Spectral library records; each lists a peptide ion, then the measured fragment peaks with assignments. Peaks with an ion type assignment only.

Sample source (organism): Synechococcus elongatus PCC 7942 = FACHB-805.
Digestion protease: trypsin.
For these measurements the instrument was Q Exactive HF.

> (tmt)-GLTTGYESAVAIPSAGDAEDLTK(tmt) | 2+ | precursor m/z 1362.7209
136.08 5 Y immonium
167.08 3 int. PS-H2O
185.09 3 int. PS
230.17 100 whole tag
238.12 3 int. PSA-H2O
256.13 2 int. PSA
258.14 3 int. SAV
259.20 6 a1
287.19 32 b1
316.11 2 int. DAE
329.18 4 int. SAVA
359.25 2 y1-NH3
372.28 28 a2
376.28 64 y1
400.28 42 b2
428.18 9 int. PSAGD
459.31 2 y2-H2O
473.33 9 a3
477.32 49 y2
483.31 4 b3-H2O
499.21 2 int. PSAGDA
501.32 39 b3
572.40 3 y3-H2O
574.38 9 a4
584.36 6 b4-H2O
590.41 88 y3
602.37 26 b4
631.40 3 a5
641.38 5 b5-H2O
659.39 36 b5
705.43 26 y4
794.46 26 a6
822.46 32 b6
834.48 10 y5
887.50 2 y6-H2O
905.51 45 y6
923.50 11 a7
951.50 50 b7
1010.54 8 a8
1038.53 44 b8
1077.56 15 y8
1081.57 14 a9
1091.56 17 b9-H2O
1109.57 63 b9
1148.60 10 y9
1180.64 9 a10
1190.63 4 b10-H2O
1208.64 64 b10
1217.62 2 y10-H2O
1235.63 8 y10
1251.68 4 a11
1261.66 5 b11-H2O
1279.67 75 b11
1314.67 11 y11-H2O
1332.69 98 y11
1354.22 4 parent-NH3²⁺
1364.76 5 a12
1374.74 2 b12-H2O
1392.76 30 b12
1445.77 10 y12
1516.81 12 y13
1517.81 12 y13 isotope
1615.87 4 y14
1616.88 4 y14 isotope
1773.94 2 y16
1774.95 3 y16 isotope
Confidence: 0.99